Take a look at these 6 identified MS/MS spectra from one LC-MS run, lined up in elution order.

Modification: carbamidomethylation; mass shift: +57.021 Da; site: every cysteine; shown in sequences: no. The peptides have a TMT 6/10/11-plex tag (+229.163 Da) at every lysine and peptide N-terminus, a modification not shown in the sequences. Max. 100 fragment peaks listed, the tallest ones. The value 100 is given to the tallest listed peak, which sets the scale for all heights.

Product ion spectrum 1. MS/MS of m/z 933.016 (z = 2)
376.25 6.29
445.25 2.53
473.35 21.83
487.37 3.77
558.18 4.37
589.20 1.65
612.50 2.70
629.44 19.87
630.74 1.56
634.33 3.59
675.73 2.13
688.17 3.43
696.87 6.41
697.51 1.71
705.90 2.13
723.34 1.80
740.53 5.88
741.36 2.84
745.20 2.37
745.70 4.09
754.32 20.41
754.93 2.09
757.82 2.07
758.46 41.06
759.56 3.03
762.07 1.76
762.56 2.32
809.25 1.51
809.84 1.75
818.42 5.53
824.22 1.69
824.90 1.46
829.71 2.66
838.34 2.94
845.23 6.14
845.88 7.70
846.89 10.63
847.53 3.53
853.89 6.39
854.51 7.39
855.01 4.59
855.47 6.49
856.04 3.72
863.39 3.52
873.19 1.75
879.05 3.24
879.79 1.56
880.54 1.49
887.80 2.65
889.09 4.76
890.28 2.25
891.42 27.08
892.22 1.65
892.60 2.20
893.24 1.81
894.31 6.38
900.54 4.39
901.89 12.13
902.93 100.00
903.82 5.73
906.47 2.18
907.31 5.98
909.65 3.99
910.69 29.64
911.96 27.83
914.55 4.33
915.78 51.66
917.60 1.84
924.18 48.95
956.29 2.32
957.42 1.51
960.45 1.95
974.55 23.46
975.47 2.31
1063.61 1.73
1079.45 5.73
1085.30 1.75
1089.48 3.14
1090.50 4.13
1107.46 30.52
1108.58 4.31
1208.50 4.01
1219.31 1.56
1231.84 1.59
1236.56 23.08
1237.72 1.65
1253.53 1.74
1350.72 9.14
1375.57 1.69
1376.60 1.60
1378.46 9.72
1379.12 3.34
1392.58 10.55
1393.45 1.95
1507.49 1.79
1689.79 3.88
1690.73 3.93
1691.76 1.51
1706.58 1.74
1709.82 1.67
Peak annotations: y1 at 376.25, y2 at 473.35, y3 at 629.44, y4 at 758.46, y6 at 974.55, b2 at 487.37, b3 at 634.33, b5 at 891.42, b7 at 1107.46, b8 at 1236.56, b9 at 1392.58, b7-H2O at 1089.48, b7-NH3 at 1090.50, parent-H2O++ at 924.18, y4 13C at 759.56, b5 13C at 892.22, y6 13C at 975.47, b7 13C at 1108.58, b8 13C at 1237.72, b9 13C at 1393.45
First choice: TRFQESEERPK
Probability: 99%
From protein: Heat shock 70 kDa protein 4 (Hspa4, Q61316)
Residues: 688-698

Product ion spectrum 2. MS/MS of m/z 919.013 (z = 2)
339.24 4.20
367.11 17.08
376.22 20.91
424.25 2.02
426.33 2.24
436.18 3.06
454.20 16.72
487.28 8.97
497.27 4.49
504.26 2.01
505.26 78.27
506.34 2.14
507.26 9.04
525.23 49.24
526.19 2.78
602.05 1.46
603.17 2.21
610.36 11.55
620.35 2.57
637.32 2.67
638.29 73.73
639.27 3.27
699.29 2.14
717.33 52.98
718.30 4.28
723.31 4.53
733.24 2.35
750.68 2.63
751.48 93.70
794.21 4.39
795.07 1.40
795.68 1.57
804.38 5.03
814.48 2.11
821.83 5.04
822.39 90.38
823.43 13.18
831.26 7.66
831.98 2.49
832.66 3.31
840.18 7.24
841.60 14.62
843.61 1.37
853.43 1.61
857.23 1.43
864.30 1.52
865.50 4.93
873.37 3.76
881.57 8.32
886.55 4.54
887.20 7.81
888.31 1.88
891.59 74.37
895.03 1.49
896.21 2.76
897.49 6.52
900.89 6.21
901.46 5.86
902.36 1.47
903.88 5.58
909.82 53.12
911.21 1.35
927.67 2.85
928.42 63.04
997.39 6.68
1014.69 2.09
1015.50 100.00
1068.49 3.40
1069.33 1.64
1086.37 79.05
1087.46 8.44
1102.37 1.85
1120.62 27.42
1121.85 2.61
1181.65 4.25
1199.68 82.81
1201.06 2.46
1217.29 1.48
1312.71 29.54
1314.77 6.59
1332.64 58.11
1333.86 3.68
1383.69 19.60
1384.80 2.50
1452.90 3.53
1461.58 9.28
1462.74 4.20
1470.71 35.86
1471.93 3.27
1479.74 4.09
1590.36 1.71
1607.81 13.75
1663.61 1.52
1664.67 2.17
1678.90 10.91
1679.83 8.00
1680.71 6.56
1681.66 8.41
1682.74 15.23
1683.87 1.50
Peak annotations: y1 at 376.22, y2 at 505.26, y4 at 717.33, y5 at 831.26, y6 at 928.42, y7 at 1015.50, y8 at 1086.37, y9 at 1199.68, y10 at 1312.71, y11 at 1383.69, y12 at 1470.71, b1 at 367.11, b2 at 454.20, b3 at 525.23, b4 at 638.29, b5 at 751.48, b6 at 822.39, b9 at 1120.62, b11 at 1332.64, b12 at 1461.58, y2-H2O at 487.28, y3-NH3 at 603.17, y4-H2O at 699.29, y7-H2O at 997.39, y8-H2O at 1068.49, y9-H2O at 1181.65, b2-H2O at 436.18, b3-H2O at 507.26, b6-H2O at 804.38, b11-H2O at 1314.77, a1 at 339.24, a2 at 426.33, a3 at 497.27, a4 at 610.36, a5 at 723.31, a7 at 881.57, parent-H2O++ at 909.82, y2 13C at 506.34, b3 13C at 526.19, b4 13C at 639.27, y4 13C at 718.30, b6 13C at 823.43, y8-H2O 13C at 1069.33, y8 13C at 1087.46, y11 13C at 1384.80, b12 13C at 1462.74
First choice: HSAILASPNPDEK
Probability: 99%
From protein: Syntaxin-1A (Stx1a, O35526)
Residues: 58-70

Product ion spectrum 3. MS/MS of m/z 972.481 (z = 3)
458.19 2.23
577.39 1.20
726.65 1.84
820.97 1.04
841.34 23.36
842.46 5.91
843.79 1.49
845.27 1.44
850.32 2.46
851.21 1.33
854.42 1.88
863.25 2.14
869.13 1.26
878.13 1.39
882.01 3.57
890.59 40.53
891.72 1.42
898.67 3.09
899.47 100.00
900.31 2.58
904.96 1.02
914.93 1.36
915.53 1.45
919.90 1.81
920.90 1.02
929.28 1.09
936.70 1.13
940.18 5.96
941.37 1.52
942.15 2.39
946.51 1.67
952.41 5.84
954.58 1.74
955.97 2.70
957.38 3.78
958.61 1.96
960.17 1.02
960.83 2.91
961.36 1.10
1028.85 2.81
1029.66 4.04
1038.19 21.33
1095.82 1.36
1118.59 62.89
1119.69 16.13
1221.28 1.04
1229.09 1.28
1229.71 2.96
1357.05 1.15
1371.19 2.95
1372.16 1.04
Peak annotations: y4 at 458.19, y10 at 1118.59, y16++ at 882.01, y18++ at 1038.19, b5 at 841.34, b13++ at 899.47, b19++ at 1229.71, b22++ at 1371.19, b13-H2O++ at 890.59, b5 13C at 842.46, y10 13C at 1119.69
First choice: GYFEDRRPSANCDPYAVTEAIVR
Probability: 90%

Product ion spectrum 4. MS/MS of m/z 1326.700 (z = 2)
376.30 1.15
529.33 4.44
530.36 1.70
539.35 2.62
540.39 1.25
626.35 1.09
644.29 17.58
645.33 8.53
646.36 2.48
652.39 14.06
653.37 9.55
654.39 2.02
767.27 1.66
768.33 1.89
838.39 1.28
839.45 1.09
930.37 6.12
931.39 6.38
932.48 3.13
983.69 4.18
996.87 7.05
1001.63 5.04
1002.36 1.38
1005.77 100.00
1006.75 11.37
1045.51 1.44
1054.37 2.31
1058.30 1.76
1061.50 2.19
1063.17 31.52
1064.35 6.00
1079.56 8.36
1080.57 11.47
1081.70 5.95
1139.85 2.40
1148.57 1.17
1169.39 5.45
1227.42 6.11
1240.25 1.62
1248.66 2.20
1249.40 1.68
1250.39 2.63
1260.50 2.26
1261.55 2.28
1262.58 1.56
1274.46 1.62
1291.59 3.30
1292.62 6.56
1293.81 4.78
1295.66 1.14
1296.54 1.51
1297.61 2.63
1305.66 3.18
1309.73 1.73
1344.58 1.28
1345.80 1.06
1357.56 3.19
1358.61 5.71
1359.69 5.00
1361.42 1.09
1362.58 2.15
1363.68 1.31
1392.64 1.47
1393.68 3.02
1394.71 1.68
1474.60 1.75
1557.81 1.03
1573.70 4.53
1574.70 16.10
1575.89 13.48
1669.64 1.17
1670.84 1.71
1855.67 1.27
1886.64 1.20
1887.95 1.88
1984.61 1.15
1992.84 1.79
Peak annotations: y2 at 539.35, y3 at 652.39, y7 at 1079.56, y9 at 1291.59, b3 at 529.33, b4 at 644.29, b9 at 1260.50, b12 at 1573.70, y7-H2O at 1061.50, b3 13C at 530.36, y2 13C at 540.39, b4 13C at 645.33
First choice: SPDDPSRYITPDQLADLYK
Probability: 90%
From protein: Alpha-enolase (Eno1, P17182)
Residues: 263-281

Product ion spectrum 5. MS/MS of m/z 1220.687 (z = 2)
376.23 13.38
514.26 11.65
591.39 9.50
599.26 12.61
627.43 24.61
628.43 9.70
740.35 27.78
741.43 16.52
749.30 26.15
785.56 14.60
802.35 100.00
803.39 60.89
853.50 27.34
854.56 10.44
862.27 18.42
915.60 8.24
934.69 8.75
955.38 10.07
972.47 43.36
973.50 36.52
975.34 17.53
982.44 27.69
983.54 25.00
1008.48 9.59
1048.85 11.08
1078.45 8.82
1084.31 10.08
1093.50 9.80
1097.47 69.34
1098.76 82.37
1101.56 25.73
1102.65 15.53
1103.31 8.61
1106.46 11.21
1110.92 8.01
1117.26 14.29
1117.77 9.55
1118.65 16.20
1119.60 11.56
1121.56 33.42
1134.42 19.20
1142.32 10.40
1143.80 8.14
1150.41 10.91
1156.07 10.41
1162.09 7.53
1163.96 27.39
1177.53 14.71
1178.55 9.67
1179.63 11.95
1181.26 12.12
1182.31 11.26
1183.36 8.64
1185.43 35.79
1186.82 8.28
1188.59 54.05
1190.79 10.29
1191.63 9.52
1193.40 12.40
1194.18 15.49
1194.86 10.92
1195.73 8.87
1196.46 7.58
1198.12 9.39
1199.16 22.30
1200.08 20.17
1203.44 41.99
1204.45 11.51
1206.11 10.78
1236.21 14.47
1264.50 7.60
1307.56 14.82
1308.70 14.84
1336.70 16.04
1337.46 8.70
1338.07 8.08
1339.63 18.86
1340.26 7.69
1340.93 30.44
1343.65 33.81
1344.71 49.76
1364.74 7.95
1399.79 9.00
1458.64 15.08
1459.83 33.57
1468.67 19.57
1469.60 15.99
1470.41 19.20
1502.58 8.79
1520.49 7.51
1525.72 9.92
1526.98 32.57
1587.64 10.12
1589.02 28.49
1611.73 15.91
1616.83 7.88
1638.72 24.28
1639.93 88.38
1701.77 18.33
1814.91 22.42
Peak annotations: y1 at 376.23, y3 at 591.39, y5 at 802.35, y6 at 915.60, y7 at 972.47, y8 at 1101.56, y10 at 1343.65, y11 at 1458.64, y12 at 1587.64, b4 at 514.26, b5 at 627.43, b6 at 740.35, b7 at 853.50, b8 at 982.44, b9 at 1097.47, b11 at 1339.63, b12 at 1468.67, b13 at 1525.72, b14 at 1638.72, a5 at 599.26, b5 13C at 628.43, b6 13C at 741.43, y5 13C at 803.39, b7 13C at 854.56, y8 13C at 1102.65, b12 13C at 1469.60
First choice: GLGGILLEDIEEGLPNSQK
Probability: 99%
From protein: General transcription factor IIE subunit 2 (Gtf2e2, Q9D902)
Residues: 163-181

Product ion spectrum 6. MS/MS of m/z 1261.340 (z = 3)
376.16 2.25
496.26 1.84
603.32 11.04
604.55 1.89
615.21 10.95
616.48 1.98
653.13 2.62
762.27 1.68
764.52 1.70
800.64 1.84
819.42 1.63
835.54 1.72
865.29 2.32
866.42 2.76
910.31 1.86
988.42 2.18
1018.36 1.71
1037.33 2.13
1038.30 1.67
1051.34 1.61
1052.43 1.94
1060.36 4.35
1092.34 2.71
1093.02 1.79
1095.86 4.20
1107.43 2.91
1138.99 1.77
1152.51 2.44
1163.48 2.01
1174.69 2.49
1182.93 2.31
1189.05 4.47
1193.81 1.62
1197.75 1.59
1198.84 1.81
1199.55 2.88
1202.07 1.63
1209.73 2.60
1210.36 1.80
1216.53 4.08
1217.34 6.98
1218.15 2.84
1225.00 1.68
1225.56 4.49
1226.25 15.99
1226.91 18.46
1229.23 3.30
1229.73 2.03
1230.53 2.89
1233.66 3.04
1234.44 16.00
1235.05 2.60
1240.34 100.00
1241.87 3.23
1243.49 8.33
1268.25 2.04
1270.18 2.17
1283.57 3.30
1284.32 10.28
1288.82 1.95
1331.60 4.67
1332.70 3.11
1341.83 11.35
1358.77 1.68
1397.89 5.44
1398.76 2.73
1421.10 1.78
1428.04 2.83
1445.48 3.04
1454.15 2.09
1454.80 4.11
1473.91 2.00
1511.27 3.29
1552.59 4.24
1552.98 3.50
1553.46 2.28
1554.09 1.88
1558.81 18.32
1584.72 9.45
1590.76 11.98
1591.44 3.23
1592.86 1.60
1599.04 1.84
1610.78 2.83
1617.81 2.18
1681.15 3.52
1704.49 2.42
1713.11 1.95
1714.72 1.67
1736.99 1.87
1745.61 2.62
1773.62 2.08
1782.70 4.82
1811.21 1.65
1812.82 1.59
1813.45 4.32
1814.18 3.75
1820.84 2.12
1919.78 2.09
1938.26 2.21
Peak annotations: y1 at 376.16, y3 at 603.32, y5 at 865.29, y18++ at 1095.86, y20++ at 1226.25, y21++ at 1283.57, y23++ at 1397.89, y24++ at 1454.15, y26++ at 1584.72, b4 at 615.21, b7 at 988.42, b9 at 1216.53, b10 at 1331.60, b22++ at 1268.25, b27++ at 1590.76, y8-H2O at 1229.73, b9-NH3 at 1199.55, b10 13C at 1332.70
First choice: QAADM[Oxidation]ILLDDNFASIVTGVEEGRLIFDNLK
Probability: 99%

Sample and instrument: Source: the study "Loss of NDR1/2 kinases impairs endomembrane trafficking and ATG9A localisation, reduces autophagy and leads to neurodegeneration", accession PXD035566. The sample was taken from Mus musculus. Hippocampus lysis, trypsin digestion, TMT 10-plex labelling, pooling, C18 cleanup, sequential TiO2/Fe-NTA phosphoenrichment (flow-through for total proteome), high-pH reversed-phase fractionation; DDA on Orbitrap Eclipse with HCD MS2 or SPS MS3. The protein sample was treated with trypsin for digestion. Fragmentation by CID; spectra measured on Orbitrap Eclipse. Fragment masses are of low resolution, good to about 0.5 m/z.